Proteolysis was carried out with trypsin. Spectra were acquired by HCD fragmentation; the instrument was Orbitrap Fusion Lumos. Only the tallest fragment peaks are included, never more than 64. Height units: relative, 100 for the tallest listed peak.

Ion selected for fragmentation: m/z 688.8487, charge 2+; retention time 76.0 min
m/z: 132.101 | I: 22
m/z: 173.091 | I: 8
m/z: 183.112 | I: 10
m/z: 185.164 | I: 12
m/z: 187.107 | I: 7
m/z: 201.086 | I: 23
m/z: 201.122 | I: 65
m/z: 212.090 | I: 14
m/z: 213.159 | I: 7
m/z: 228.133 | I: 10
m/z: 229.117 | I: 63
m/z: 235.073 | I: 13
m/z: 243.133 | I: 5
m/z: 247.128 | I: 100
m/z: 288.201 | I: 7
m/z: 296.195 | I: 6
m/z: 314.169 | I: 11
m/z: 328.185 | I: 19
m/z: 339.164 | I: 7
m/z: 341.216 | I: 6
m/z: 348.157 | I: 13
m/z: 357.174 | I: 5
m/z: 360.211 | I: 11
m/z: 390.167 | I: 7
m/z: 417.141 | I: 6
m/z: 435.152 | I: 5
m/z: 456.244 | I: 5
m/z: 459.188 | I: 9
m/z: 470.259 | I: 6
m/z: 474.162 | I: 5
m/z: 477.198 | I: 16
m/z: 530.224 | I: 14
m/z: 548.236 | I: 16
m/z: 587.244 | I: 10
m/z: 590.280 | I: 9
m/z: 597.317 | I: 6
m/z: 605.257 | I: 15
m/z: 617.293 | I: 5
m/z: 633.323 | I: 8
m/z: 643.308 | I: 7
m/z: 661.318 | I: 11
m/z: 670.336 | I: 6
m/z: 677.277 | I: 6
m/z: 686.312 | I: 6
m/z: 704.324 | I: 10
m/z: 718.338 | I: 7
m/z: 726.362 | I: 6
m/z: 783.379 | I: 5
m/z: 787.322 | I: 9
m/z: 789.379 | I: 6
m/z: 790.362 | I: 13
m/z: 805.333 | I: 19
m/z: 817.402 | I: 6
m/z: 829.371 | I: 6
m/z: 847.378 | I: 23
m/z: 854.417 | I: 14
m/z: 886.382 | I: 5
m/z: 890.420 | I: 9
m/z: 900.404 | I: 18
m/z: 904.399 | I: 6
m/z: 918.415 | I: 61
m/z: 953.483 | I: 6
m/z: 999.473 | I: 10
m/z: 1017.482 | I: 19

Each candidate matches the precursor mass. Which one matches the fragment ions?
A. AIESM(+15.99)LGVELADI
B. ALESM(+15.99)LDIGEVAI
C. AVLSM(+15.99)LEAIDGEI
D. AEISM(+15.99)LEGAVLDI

Result: D, AEISM(+15.99)LEGAVLDI.

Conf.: confident
Assigned peaks: 132.101 [y1] | 247.128 [y2] | 360.211 [y3] | 201.086 [b2] | 314.169 [b3] | 548.236 [b5] | 661.318 [b6] | 790.362 [b7] | 847.378 [b8] | 918.415 [b9] | 1017.482 [b10] | 229.117 [y2-H2O] | 530.224 [b5-H2O] | 597.317 [b6-CH4SO] | 643.308 [b6-H2O] | 726.362 [b7-CH4SO] | 783.379 [b8-CH4SO] | 829.371 [b8-H2O] | 854.417 [b9-CH4SO] | 900.404 [b9-H2O] | 953.483 [b10-CH4SO] | 999.473 [b10-H2O] | 173.091 [a2] | 633.323 [a6] | 890.420 [a9] | 183.112 [internal-IS-H2O] | 185.164 [internal-VL-CO] | 201.122 [internal-IS] | 213.159 [internal-VL] | 228.133 [internal-GAV] | 235.073 [internal-SM(+15.99)] | 243.133 [internal-EI] | 328.185 [internal-VLD] | 341.216 [internal-GAVL] | 348.157 [internal-ISM(+15.99)] | 357.174 [internal-EGAV] | 390.167 [internal-M(+15.99)LE] | 477.198 [internal-EISM(+15.99)]